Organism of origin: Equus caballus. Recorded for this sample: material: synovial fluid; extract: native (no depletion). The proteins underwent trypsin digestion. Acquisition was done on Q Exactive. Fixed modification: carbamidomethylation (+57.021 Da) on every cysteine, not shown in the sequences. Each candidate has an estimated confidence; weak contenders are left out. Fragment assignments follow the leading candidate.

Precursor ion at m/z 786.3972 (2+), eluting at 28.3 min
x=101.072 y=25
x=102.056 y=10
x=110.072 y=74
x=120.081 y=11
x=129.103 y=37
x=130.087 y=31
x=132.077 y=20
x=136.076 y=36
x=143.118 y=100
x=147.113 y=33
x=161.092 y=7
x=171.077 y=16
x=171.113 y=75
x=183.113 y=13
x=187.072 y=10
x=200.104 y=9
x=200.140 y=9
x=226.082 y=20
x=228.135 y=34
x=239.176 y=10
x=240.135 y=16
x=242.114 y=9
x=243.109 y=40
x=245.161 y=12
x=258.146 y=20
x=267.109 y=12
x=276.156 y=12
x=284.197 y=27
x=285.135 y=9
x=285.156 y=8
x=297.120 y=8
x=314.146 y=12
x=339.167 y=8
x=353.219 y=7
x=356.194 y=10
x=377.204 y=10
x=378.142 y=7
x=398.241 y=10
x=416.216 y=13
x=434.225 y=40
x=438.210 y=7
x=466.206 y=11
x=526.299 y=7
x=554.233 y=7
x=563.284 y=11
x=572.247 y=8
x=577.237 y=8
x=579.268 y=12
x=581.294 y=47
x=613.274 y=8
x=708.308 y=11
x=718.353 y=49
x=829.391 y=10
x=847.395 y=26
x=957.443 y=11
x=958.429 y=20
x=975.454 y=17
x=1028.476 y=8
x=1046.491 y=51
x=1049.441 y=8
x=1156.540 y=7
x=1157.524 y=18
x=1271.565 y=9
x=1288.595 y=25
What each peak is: 143.118: a_2, 171.113: b_2, 110.072: H immonium, 1046.491: y_9, 718.353: y_6, 581.294: y_5, 243.109: int(NQ), 434.225: y_4, 129.103: y_1-H2O, 228.135: int(LN), 147.113: y_1, 130.087: y_1-NH3, 284.197: b_3, 847.395: y_7, 101.072: Q immonium, 1288.595: y_11, 258.146: y_2-H2O, 958.429: y_8-NH3, 1157.524: y_10-NH3, 975.454: y_8, 416.216: y_4-H2O, 579.268: y_10-NH3++, 276.156: y_2, 267.109: int(EH), 314.146: int(NQA), 120.081: F immonium, 466.206: int(AQEH), 563.284: y_5-H2O, 957.443: y_8-H2O, 356.194: int(LNQ), 102.056: E immonium, 398.241: b_4, 829.391: y_7-H2O, 377.204: y_3, 1271.565: y_11-NH3, 200.140: int(LN-CO), 200.104: int(QA), 285.135: int(HF), 1028.476: y_9-H2O, 526.299: b_5, 1156.540: y_10-H2O
Matches:
* GLLNQAQEHFGTEK - 0.99
Calculated monoisotopic mass: 1570.7740 Da
Error: +3.7 ppm
Matched intensity: 79%
Bond coverage: 12 of 13
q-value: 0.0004
Residues the ladder does not order: G1-L2